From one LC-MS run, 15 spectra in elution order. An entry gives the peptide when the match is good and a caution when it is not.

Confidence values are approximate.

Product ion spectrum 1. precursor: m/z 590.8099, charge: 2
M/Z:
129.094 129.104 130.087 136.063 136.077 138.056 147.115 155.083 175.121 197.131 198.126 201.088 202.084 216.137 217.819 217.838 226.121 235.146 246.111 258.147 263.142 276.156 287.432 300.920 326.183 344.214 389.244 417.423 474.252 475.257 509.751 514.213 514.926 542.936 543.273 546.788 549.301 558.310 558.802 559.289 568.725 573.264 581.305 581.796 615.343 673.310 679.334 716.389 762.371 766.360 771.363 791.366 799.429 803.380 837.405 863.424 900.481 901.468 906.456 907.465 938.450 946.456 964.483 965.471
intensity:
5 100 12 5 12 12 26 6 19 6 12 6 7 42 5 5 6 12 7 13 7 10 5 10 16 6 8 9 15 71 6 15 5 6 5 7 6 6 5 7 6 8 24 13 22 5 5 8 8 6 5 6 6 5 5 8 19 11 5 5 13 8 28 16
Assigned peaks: {"y1 +K": 147.115, "y2 +E": 276.156, "y3 +L": 389.244, "y5 +PE": 615.343, "y6 +T": 716.389, "y7 +M(ox)": 863.424, "y8 +T": 964.483, "y9^2 +K": 546.788, "b2 +SK": 216.137, "b7": 791.366, "y1-H2O": 129.104, "y1-NH3": 130.087, "y2-H2O": 258.147, "y7-CH4SO": 799.429, "y8-CH4SO": 900.481, "y8-H2O": 946.456, "b2-H2O": 198.126, "prec-CH4SO^2": 558.310, "prec-H2O^2": 581.305, "prec-NH3^2": 581.796}
Candidates, best first: {"SKTM(ox)TPELEK with an M+1 precursor": 0.99}
Mods: oxidation on M4 | Cleavages seen: 8 of 9 | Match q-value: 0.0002

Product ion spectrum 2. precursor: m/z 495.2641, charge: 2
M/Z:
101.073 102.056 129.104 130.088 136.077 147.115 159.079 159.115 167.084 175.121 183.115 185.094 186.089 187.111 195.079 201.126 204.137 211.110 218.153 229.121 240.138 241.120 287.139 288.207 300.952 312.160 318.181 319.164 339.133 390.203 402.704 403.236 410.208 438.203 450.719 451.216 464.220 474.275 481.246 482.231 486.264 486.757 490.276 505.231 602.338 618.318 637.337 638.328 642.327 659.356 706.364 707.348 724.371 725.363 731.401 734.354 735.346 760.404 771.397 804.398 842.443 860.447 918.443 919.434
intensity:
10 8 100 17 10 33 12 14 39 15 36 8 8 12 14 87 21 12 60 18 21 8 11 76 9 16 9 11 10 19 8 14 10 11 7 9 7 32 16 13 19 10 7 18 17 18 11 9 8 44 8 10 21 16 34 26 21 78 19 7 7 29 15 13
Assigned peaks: {"y1 +R": 175.121, "y2 +L": 288.207, "y3 +D": 403.236, "y4 +A": 474.275, "y5 +Q": 602.338, "y6 +G": 659.356, "y7 +T": 760.404, "b2 +EV": 229.121, "y6-NH3": 642.327, "y8-NH3": 842.443, "b2-H2O": 211.110, "b3-H2O": 312.160, "a1": 102.056, "a2": 201.126, "TGQ internal": 287.139, "immonium Q": 101.073}
Candidates, best first: {"EVTGQADLR with an M+1 precursor": 0.90}
Mods: none | Cleavages seen: 7 of 8

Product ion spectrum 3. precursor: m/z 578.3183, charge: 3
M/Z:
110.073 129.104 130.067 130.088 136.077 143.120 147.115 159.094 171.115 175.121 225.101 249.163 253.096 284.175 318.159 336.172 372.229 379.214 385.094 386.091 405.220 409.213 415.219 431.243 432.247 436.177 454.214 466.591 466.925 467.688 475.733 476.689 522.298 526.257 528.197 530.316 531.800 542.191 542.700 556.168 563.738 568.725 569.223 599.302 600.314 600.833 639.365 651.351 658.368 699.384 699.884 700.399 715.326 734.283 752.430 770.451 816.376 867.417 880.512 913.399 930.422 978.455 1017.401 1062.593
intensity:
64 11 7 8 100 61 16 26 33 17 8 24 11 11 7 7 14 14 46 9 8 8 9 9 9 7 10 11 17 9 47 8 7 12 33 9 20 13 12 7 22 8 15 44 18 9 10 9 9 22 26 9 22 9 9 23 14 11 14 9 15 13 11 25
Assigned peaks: {"y1 +R": 175.121, "y4 +AGQ": 431.243, "y5 +V": 530.316, "y6 +Q": 658.368, "y10": 1062.593, "y10^2": 531.800, "y13^2 +PTH": 699.384, "y13^3": 466.591, "b2 +GL": 171.115, "a2": 143.120, "PTH-H2O internal": 318.159, "PTH internal": 336.172, "immonium H": 110.073, "immonium Y": 136.077, "y13^3 isotope": 466.925, "y13^2 isotope": 699.884}
Candidates, best first: {"GLYPTHPAHVQVAGQR with an M+2 precursor": 0.90}
Mods: none | Cleavages seen: 7 of 15 | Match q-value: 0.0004 | Species: Leuconostoc gasicomitatum

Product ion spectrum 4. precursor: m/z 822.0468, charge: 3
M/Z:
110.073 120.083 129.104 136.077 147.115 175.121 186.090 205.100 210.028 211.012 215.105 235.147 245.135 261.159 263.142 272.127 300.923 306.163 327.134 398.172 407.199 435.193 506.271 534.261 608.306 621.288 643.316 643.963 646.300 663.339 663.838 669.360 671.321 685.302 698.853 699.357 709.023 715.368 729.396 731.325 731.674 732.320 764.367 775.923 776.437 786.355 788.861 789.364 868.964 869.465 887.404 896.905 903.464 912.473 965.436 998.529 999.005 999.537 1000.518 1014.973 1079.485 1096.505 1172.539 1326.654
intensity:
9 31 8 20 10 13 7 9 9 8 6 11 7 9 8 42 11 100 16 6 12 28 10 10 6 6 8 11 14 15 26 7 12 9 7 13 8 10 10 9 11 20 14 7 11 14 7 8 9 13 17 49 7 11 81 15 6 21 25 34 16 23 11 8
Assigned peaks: {"y1 +R": 175.121, "y2 +M": 306.163, "y5 +TYD": 685.302, "y6 +T": 786.355, "y7 +T": 887.404, "y10 +GDI": 1172.539, "y15^2": 896.905, "y16^2 +H": 965.436, "y17^2 +V": 1014.973, "y18^2 +Y": 1096.505, "b3 +GDV": 272.127, "b4 +Y": 435.193, "b5 +V": 534.261, "b6 +H": 671.321, "b11^2": 646.300, "b13^2 +GD": 732.320, "b14^2 +I": 788.861, "b19^2": 1079.485, "a4": 407.199, "a5": 506.271, "DV internal": 215.105, "VY-CO internal": 235.147, "VY internal": 263.142, "immonium H": 110.073, "immonium Y": 136.077, "b14^2 isotope": 789.364}
Candidates, best first: {"GDVYVHGYREDGDITTTYDMR with an M+1 precursor": 0.99}
Mods: none | Cleavages seen: 11 of 20 | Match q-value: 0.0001

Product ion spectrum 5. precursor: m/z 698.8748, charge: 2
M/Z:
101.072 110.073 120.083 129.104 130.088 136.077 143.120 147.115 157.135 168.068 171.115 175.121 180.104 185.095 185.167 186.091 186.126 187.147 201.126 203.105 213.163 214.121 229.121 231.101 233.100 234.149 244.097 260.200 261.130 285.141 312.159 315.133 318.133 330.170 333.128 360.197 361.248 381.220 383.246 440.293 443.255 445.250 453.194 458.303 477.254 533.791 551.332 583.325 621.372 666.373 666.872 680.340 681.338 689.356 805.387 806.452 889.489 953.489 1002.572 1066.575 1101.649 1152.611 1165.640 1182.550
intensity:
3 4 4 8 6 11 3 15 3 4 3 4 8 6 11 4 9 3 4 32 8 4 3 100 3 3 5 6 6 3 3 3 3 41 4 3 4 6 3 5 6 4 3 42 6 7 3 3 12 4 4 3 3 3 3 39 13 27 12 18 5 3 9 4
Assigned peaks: {"y1 +K": 147.115, "y2 +L": 260.200, "y3 +T": 361.248, "y4 +P": 458.303, "y5 +Y": 621.372, "y7 +GQ": 806.452, "y8 +M(ox)": 953.489, "y9 +L": 1066.575, "y9^2": 533.791, "y10 +V": 1165.640, "y10^2": 583.325, "b2 +TE": 231.101, "b3 +V": 330.170, "b4 +L": 443.255, "y1-H2O": 129.104, "y1-NH3": 130.088, "y4-H2O": 440.293, "y8-CH4SO": 889.489, "y9-CH4SO": 1002.572, "y10-CH4SO": 1101.649, "b3-H2O": 312.159, "a2": 203.105, "prec-CH4SO^2": 666.373, "VL-CO internal": 185.167, "GQ internal": 186.091, "EV-CO internal": 201.126, "VL internal": 213.163, "EV internal": 229.121, "LM(ox) internal": 261.130, "M(ox)GQ internal": 333.128, "VLM(ox) internal": 360.197, "immonium Q": 101.072, "immonium Y": 136.077, "prec-CH4SO^2 isotope": 666.872}
Candidates, best first: {"TEVLM(ox)GQYPTLK with an M+1 precursor": 0.99}
Mods: oxidation on M5 | Cleavages seen: 9 of 11 | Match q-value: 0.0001

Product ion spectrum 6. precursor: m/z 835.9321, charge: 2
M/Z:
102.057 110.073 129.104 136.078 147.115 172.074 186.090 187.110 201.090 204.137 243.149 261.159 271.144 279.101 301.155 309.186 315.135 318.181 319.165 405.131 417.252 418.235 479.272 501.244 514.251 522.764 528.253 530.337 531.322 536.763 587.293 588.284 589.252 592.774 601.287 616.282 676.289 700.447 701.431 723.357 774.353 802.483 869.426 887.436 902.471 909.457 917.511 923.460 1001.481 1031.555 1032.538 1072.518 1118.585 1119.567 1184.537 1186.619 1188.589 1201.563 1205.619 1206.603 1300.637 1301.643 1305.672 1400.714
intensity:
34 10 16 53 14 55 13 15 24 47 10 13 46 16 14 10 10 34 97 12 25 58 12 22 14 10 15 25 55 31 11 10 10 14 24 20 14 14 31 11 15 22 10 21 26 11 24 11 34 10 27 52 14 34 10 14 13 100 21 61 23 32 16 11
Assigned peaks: {"y1 +K": 147.115, "y2 +N": 261.159, "y8": 902.471, "y11 +GNI": 1186.619, "y12 +D": 1301.643, "y13 +V": 1400.714, "b2 +(cam)-GG": 172.074, "b3 +V": 271.144, "y1-H2O": 129.104, "a3": 243.149}
Candidates, best first: {"(cam)-GGVVDGNIANLDDINK": 0.40, "other": 0.60}

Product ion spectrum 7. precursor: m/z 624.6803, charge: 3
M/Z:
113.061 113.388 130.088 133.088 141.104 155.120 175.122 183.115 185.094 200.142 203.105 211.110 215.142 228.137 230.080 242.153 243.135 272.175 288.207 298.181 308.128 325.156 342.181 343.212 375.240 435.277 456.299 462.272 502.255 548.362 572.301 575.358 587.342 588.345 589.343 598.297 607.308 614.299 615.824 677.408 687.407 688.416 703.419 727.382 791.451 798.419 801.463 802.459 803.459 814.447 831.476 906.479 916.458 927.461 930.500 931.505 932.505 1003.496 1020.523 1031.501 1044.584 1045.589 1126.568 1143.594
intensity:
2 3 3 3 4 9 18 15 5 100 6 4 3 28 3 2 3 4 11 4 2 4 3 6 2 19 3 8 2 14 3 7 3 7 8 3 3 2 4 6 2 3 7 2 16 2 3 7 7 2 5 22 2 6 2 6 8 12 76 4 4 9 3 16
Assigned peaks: {"y1 +R": 175.122, "y2 +I": 288.207, "y3 +S": 375.240, "y4 +S": 462.272, "y5 +L": 575.358, "y6 +Q": 703.419, "y7 +Q": 831.476, "b5": 614.299, "b6 +L": 727.382, "b7 +A": 798.419, "b8 +E": 927.461, "y7-NH3": 814.447}
Candidates, best first: {"KNNEQLAELQQLSSIR with an M+1 precursor": 0.90}
Mods: none | Cleavages seen: 11 of 15 | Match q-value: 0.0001 | Species: Leuconostoc gasicomitatum

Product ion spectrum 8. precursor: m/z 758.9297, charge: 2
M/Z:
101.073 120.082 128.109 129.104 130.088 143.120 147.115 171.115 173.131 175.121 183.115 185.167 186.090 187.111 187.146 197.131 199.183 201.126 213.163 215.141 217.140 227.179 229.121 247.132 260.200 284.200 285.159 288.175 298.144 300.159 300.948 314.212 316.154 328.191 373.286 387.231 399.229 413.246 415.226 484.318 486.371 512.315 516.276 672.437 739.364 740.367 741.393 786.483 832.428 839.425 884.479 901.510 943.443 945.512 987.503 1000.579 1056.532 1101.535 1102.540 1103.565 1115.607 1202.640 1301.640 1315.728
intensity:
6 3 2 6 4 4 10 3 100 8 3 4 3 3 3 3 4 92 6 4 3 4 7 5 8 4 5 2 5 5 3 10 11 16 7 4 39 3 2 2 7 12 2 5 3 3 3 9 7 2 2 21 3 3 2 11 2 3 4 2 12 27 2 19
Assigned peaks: {"y1 +K": 147.115, "y2 +L": 260.200, "y3 +L": 373.286, "y4 +L": 486.371, "y6 +GE": 672.437, "y7 +N": 786.483, "y8 +D": 901.510, "y9 +V": 1000.579, "y10 +D": 1115.607, "y11 +S": 1202.640, "y12 +L": 1315.728, "b2 +TV": 201.126, "b3 +L": 314.212, "b5 +SD": 516.276, "y1-H2O": 129.104, "y1-NH3": 130.088, "y8-NH3": 884.479, "b2-H2O": 183.115, "a2": 173.131, "VL-CO internal": 185.167, "LL-CO internal": 199.183, "VL internal": 213.163, "LL internal": 227.179, "LSD-H2O internal": 298.144, "GEL internal": 300.159, "LSD internal": 316.154, "GELL internal": 413.246, "VLSD internal": 415.226}
Candidates, best first: {"TVLSDVDNGELLLK with an M+1 precursor": 0.99}
Mods: none | Cleavages seen: 11 of 13 | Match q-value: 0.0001

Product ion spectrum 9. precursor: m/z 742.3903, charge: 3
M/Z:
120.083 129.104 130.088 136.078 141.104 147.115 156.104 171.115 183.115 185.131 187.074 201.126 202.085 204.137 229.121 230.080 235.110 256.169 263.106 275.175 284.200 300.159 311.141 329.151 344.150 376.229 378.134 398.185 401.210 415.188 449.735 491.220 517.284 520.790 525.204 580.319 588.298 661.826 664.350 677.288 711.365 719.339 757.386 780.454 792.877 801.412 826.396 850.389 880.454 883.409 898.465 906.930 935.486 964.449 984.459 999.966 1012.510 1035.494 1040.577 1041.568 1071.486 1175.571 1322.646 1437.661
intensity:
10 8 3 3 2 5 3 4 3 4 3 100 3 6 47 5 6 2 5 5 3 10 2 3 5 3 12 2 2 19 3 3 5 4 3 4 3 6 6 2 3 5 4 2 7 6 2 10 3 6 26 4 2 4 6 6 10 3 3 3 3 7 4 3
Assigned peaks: {"y1 +K": 147.115, "y4 +SAA": 376.229, "y6 +GF": 580.319, "y7 +M": 711.365, "y8 +D": 826.396, "y9 +G": 883.409, "y10 +T": 984.459, "y11 +S": 1071.486, "b2 +LG": 171.115, "b3 +L": 284.200, "b7": 780.454, "b9 +IM(ox)": 1040.577, "b9^2": 520.790, "y1-H2O": 129.104, "y1-NH3": 130.088, "y2-NH3": 201.126, "PYH internal": 398.185, "immonium F": 120.083, "immonium Y": 136.078}
Candidates, best first: {"LGLPYHVIM(ox)LSTGDMGFSAAK with an M+1 precursor": 0.99}
Mods: oxidation on M9 | Cleavages seen: 12 of 20 | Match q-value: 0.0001

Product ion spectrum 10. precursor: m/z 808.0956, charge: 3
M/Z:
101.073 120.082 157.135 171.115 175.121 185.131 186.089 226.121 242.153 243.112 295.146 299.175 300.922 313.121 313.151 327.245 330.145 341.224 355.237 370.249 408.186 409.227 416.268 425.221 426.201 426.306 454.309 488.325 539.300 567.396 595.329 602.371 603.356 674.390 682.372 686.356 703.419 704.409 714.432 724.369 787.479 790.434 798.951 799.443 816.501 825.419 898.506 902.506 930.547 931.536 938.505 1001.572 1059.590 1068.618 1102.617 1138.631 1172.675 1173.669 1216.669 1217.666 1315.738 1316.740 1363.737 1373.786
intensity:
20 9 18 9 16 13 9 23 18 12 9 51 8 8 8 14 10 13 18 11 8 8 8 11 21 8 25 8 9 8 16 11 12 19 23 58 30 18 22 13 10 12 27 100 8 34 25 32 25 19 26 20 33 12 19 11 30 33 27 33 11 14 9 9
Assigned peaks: {"y1 +R": 175.121, "y3 +YA": 409.227, "y5 +SV": 595.329, "y6 +E": 724.369, "y7 +T": 825.419, "y8 +I": 938.505, "y10 +SL": 1138.631, "y12 +PQ": 1363.737, "y12^2": 682.372, "immonium Q": 101.073}
Candidates, best first: {"WSSQSALAVGAPQSLITESVYAR with an M+1 precursor": 0.90}
Mods: none | Cleavages seen: 8 of 22 | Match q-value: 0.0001

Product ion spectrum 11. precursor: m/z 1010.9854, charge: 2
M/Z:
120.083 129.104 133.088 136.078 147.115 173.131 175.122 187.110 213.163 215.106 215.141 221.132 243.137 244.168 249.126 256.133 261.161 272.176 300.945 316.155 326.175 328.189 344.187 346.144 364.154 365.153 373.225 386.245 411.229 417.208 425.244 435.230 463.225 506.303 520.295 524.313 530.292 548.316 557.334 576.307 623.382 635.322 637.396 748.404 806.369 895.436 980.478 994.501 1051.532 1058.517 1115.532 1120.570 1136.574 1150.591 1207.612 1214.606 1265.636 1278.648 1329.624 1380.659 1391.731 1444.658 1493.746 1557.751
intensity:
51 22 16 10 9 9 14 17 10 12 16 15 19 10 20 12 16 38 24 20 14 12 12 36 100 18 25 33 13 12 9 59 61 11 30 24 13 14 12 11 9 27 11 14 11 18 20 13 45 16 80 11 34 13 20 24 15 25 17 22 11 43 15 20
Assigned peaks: {"y1 +R": 175.122, "y2 +P": 272.176, "y3 +T": 373.225, "y4 +F": 520.295, "y5 +D": 635.322, "y6 +I": 748.404, "y7 +M(ox)": 895.436, "y8 +Y": 1058.517, "y9 +G": 1115.532, "y10 +V": 1214.606, "y11 +D": 1329.624, "y12 +D": 1444.658, "y13 +I": 1557.751, "b2 +FT": 249.126, "b3 +D": 364.154, "b4 +V": 463.225, "b5 +I": 576.307, "b7 +DD": 806.369, "y9-CH4SO": 1051.532, "y11-CH4SO": 1265.636, "y12-CH4SO": 1380.659, "y13-CH4SO": 1493.746, "b3-H2O": 346.144, "a2": 221.132, "a4": 435.230, "a5": 548.316, "DV-CO internal": 187.110, "VI internal": 213.163, "DV internal": 215.106, "TDV internal": 316.155, "DVI internal": 328.189, "immonium F": 120.083, "immonium Y": 136.078}
Candidates, best first: {"FTDVIDDVGYM(ox)IDFTPR with an M+1 precursor": 0.99}
Mods: oxidation on M11 | Cleavages seen: 15 of 16 | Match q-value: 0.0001 | Species: Leuconostoc gasicomitatum

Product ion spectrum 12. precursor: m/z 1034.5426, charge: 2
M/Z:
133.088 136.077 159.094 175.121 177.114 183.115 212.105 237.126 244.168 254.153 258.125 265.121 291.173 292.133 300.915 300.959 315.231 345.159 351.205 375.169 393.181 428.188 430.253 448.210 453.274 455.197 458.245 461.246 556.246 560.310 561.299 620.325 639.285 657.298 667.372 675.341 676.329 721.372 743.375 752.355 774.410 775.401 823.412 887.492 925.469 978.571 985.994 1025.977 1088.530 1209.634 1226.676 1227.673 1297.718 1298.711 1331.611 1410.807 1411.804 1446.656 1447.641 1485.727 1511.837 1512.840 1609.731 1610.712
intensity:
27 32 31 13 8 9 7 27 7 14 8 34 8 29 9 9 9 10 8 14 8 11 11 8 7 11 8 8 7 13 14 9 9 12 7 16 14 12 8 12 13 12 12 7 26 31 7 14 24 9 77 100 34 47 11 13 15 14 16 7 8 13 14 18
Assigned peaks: {"y4": 448.210, "y5 +L": 561.299, "y6 +D": 676.329, "y7 +V": 775.401, "y11": 1227.673, "y12 +A": 1298.711, "y14 +TL": 1512.840, "b2 +TY": 265.121, "b3 +Y": 428.188, "b4 +Q": 556.246, "b5 +T": 657.298, "b5-H2O": 639.285, "b7-H2O": 823.412, "a2": 237.126, "immonium Y": 136.077}
Candidates, best first: {"TYYQTLAPELIVDLN(deam)GEK": 0.60, "TYYQTLAPELIVDLNGEK with an M+1 precursor": 0.25}
The extra dalton could be deamidation or an isotope peak.

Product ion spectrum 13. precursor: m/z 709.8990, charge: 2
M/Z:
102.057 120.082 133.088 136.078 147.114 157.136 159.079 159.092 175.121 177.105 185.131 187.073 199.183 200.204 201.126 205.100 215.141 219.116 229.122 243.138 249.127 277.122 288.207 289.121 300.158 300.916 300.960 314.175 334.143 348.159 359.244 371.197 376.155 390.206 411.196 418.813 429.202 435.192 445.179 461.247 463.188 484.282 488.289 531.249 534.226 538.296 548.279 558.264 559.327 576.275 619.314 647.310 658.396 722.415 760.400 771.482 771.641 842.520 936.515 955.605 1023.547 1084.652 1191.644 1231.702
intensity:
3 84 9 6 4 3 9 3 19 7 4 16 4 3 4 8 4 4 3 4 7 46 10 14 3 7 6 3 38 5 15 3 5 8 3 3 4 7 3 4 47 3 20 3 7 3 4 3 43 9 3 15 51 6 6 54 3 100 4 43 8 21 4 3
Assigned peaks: {"y1 +R": 175.121, "y2 +I": 288.207, "y3 +A": 359.244, "y4 +E": 488.289, "y5 +A": 559.327, "y6 +V": 658.396, "y7 +L": 771.482, "y8 +A": 842.520, "y9 +I": 955.605, "y10 +E": 1084.652, "b2 +DA": 187.073, "b3 +F": 334.143, "b4 +E": 463.188, "b5 +I": 576.275, "b6 +A": 647.310, "b7 +L": 760.400, "b4-H2O": 445.179, "b5-H2O": 558.264, "a2": 159.079, "a4": 435.192, "a5": 548.279, "a6": 619.314, "IA-CO internal": 157.136, "IA internal": 185.131, "EI-CO internal": 215.141, "AF internal": 219.116, "EI internal": 243.138, "FE-CO internal": 249.127, "FE internal": 277.122, "VAE internal": 300.158, "EIA internal": 314.175, "AFE internal": 348.159, "VAEA internal": 371.197, "FEI internal": 390.206, "AFEI internal": 461.247, "immonium E": 102.057, "immonium F": 120.082}
Candidates, best first: {"DAFEIALVAEAIR with an M+1 precursor": 0.99}
Mods: none | Cleavages seen: 11 of 12 | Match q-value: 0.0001

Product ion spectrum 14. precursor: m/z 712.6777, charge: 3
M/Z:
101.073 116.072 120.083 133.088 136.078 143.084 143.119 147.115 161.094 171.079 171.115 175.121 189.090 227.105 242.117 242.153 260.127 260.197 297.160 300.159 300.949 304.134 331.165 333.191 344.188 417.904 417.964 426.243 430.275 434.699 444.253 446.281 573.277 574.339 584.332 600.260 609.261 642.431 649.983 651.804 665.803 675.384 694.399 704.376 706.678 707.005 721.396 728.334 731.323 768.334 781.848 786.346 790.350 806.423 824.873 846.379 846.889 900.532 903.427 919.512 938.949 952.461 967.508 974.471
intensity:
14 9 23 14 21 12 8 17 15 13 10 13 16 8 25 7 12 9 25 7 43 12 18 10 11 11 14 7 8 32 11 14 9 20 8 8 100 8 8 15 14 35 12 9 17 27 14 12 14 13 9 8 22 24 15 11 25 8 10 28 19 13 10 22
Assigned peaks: {"y1 +R": 175.121, "y3 +AS": 333.191, "y4 +I": 446.281, "y5 +Q": 574.339, "y6 +T": 675.384, "y7 +M": 806.423, "y8 +L": 919.512, "y14^2": 790.350, "y15^2 +L": 846.889, "y16^2 +L": 903.427, "y17^2 +A": 938.949, "y18^2 +A": 974.471, "y18^3": 649.983, "b2 +ST": 189.090, "b3 +A": 260.127, "b4 +A": 331.165, "b5 +L": 444.253, "b2-H2O": 171.079, "b3-H2O": 242.117, "b5-H2O": 426.243, "a2": 161.094, "prec-H2O^3": 706.678, "prec-NH3^3": 707.005, "immonium Q": 101.073, "immonium Y": 136.078}
Candidates, best first: {"STAALLGTDAYDLMTQIASR plus a calcium ion in place of two protons (+37.947 Da), site not determined": 0.90}

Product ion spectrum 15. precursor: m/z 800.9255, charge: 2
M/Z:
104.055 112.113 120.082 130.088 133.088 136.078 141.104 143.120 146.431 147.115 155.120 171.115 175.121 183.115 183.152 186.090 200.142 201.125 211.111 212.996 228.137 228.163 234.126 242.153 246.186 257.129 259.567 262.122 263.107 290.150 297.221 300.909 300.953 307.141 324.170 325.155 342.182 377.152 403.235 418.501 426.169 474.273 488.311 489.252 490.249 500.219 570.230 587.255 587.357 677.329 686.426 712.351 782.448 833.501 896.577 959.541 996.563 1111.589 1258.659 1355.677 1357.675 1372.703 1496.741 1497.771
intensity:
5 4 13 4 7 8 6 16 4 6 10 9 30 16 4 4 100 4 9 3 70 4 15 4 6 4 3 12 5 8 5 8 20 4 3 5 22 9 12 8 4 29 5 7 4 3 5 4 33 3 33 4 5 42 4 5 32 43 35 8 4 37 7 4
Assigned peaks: {"y1 +R": 175.121, "y2 +D": 290.150, "y3 +L": 403.235, "y4 +A": 474.273, "y5 +L": 587.357, "y6 +V": 686.426, "y7 +F": 833.501, "y8 +Y": 996.563, "y9 +D": 1111.589, "y10 +F": 1258.659, "y11 +N": 1372.703, "b2 +NL": 228.137, "b3 +N": 342.182, "b4 +F": 489.252, "y11-NH3": 1355.677, "b2-NH3": 211.111, "b3-H2O": 324.170, "b3-NH3": 325.155, "b5-NH3": 587.255, "a2": 200.142, "NF-CO internal": 234.126, "NF internal": 262.122, "FD internal": 263.107, "NFD internal": 377.152, "FDY internal": 426.169, "immonium F": 120.082, "immonium Y": 136.078}
Candidates, best first: {"NLNFDYFVLALDR with an M+1 precursor": 0.99}
Mods: none | Cleavages seen: 11 of 12 | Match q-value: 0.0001

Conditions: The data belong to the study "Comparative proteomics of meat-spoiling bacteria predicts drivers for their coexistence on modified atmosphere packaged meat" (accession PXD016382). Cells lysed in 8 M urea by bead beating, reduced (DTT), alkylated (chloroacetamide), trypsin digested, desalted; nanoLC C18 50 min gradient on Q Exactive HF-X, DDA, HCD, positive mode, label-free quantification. Sample details: material: bacterial cells; medium: meat simulation medium; time: exponential growth phase. Digestion protease: trypsin. MS instrument: Q Exactive HF-X | fragmentation: HCD.